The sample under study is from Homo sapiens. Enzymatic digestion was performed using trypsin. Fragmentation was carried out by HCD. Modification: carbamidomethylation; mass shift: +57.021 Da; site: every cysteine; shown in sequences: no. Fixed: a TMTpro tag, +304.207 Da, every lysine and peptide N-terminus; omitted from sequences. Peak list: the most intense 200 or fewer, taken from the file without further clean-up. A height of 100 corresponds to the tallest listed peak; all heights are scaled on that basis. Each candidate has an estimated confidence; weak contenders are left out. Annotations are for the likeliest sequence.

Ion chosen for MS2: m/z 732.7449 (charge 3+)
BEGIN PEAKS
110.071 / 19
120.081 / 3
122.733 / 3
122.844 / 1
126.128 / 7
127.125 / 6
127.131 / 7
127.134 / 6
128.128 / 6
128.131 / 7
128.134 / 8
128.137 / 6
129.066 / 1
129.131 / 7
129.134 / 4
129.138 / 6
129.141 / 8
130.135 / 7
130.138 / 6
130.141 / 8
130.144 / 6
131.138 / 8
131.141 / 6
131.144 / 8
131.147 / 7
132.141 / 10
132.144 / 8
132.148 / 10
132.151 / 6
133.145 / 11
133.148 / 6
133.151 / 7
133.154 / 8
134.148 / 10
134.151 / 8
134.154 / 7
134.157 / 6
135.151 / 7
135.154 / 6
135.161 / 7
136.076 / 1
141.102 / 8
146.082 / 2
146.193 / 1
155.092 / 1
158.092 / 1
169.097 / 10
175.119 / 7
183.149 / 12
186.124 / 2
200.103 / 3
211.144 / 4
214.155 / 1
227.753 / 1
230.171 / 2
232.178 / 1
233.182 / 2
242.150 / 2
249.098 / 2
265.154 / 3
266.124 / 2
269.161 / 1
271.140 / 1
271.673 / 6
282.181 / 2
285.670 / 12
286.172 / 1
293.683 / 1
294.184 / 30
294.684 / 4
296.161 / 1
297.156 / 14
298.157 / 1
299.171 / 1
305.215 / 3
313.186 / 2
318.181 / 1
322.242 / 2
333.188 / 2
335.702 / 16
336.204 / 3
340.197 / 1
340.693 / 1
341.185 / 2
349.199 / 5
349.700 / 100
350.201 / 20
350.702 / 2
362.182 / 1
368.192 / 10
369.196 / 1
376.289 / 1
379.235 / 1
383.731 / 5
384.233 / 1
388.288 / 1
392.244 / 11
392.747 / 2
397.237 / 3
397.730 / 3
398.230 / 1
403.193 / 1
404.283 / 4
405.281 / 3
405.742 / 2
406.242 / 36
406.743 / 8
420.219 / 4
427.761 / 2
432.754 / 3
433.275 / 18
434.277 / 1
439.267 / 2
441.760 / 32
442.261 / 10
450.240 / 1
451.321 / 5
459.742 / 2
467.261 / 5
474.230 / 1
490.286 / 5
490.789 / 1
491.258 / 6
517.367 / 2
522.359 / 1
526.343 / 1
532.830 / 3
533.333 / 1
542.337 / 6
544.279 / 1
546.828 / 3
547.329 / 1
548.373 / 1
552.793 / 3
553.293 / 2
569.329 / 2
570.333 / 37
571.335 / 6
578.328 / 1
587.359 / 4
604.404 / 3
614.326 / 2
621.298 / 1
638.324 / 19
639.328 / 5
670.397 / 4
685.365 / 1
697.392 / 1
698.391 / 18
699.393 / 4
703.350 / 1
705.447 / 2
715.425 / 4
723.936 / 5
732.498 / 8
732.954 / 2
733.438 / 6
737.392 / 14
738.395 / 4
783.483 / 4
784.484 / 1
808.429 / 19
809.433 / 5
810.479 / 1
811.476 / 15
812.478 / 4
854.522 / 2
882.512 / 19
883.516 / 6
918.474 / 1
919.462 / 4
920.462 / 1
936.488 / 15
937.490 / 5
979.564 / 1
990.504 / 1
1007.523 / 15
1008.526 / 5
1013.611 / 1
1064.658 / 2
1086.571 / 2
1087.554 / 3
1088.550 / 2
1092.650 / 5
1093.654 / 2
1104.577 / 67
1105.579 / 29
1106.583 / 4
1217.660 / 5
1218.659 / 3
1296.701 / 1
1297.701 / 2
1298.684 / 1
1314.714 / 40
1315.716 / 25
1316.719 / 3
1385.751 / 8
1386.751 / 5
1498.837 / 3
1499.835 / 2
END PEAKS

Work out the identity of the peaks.
ion	m/z
imm H	110.071
imm F	120.081
tag reporter	126.128
tag reporter	127.125
tag reporter	127.131
tag reporter	127.134
tag reporter	128.128
tag reporter	128.131
tag reporter	128.134
tag reporter	128.137
tag reporter	129.131
tag reporter	129.134
tag reporter	129.138
tag reporter	129.141
tag reporter	130.135
tag reporter	130.138
tag reporter	130.141
tag reporter	130.144
tag reporter	131.138
tag reporter	131.141
tag reporter	131.144
tag reporter	131.147
tag reporter	132.141
tag reporter	132.144
tag reporter	132.148
tag reporter	132.151
tag reporter	133.145
tag reporter	133.148
tag reporter	133.151
tag reporter	133.154
tag reporter	134.148
tag reporter	134.151
tag reporter	134.154
tag reporter	134.157
tag reporter	135.151
tag reporter	135.154
tag reporter	135.161
int(AP-CO)	141.102
y1-NH3	158.092
int(AP)	169.097
y1	175.119
int(PL-CO)	183.149
int(AQ)	200.103
int(PL)	211.144
int(QL-CO)	214.155
int(QL)	242.150
int(HQ)	266.124
int(AQA)	271.140
int(LAP)	282.181
b2++	285.670
b2++ isotope	286.172
int(PAQ)	297.156
int(PAQ) isotope	298.157
int(QAV)	299.171
intact tag	305.215
int(QLA)	313.186
int(AVF)	318.181
y3	333.188
b3-H2O++	340.693
b3-NH3++	341.185
b3++	349.700
b3++ isotope	350.201
b3++ 2nd isotope	350.702
int(PAQA)	368.192
int(PAQA) isotope	369.196
int(APLP)	379.235
b4-H2O++	397.237
b4-NH3++	397.730
b4-NH3++ isotope	398.230
y4-NH3	403.193
a1	405.281
b4++	406.242
b4++ isotope	406.743
y4	420.219
b5-H2O++	432.754
b1	433.275
b1 isotope	434.277
b5++	441.760
b5++ isotope	442.261
y9-H2O++	459.742
int(PAQAV)	467.261
y5-NH3	474.230
b6++	490.286
b6++ isotope	490.789
y5	491.258
a2	542.337
y11-NH3++	544.279
b7++	546.828
b7++ isotope	547.329
y11++	552.793
y11++ isotope	553.293
b2	570.333
b2 isotope	571.335
int(PLPAQA)	578.328
int(PAQAVF)	614.326
y6-NH3	621.298
y6	638.324
y6 isotope	639.328
a3	670.397
b3	698.391
b3 isotope	699.393
y7	737.392
y7 isotope	738.395
a4	783.483
a4 isotope	784.484
y8	808.429
y8 isotope	809.433
b4	811.476
b4 isotope	812.478
a5	854.522
b5	882.512
b5 isotope	883.516
y9-H2O	918.474
y9-NH3	919.462
y9-NH3 isotope	920.462
y9	936.488
y9 isotope	937.490
b6	979.564
y10-NH3	990.504
y10	1007.523
y10 isotope	1008.526
a7	1064.658
y11-H2O	1086.571
y11-NH3	1087.554
y11-NH3 isotope	1088.550
b7	1092.650
b7 isotope	1093.654
y11	1104.577
y11 isotope	1105.579
y11 2nd isotope	1106.583
y12	1217.660
y12 isotope	1218.659
y13-H2O	1296.701
y13-NH3	1297.701
y13	1314.714
y13 isotope	1315.716
y13 2nd isotope	1316.719
y14	1385.751
y14 isotope	1386.751
y15	1498.837
y15 isotope	1499.835

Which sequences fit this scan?
QHQLAPLPAQAVFASGTR (99%)

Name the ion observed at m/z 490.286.
mz=490.286; ion=b6++; description=the first 6 residues (QHQLAP), charge 2+

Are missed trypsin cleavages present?
No missed cleavages.

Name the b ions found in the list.
b1, b2, b3, b4, b5, b6 and b7.